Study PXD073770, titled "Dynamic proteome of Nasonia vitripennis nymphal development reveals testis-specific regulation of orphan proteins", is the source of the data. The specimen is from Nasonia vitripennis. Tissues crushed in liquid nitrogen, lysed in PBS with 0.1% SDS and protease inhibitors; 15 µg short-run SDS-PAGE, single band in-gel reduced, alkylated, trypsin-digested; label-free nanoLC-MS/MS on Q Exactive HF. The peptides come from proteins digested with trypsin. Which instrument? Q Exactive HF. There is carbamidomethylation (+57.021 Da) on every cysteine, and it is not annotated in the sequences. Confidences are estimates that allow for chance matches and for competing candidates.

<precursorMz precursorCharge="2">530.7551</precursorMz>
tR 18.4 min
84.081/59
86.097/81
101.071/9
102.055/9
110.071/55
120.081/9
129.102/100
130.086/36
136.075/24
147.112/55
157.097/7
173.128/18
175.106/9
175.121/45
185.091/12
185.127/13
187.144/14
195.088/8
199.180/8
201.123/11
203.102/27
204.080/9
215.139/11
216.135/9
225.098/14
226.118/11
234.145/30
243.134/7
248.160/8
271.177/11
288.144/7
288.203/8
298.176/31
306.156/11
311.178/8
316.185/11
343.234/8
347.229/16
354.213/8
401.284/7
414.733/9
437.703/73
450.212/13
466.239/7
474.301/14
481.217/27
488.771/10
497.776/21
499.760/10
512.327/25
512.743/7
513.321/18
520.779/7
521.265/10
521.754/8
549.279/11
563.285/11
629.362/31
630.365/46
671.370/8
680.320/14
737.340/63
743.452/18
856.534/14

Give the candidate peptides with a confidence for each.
{"VSHGMVGMSR": "very high"}

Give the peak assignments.
175.12 = y1, 450.21 = y4, 549.28 = y5, 680.32 = y6, 737.34 = y7, 437.70 = y8++, 481.22 = y9++, 306.16 = b6++, 521.75 = precursor-H2O++, 110.07 = imm. H

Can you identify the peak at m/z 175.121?
The peak at m/z 175.121 comes from y1, that is, the last residue (R), charge 1+.

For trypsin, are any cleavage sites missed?
No missed cleavages.

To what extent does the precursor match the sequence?
We calculate m/z 530.7550, so the error is +0.3 ppm.

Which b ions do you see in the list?
b6.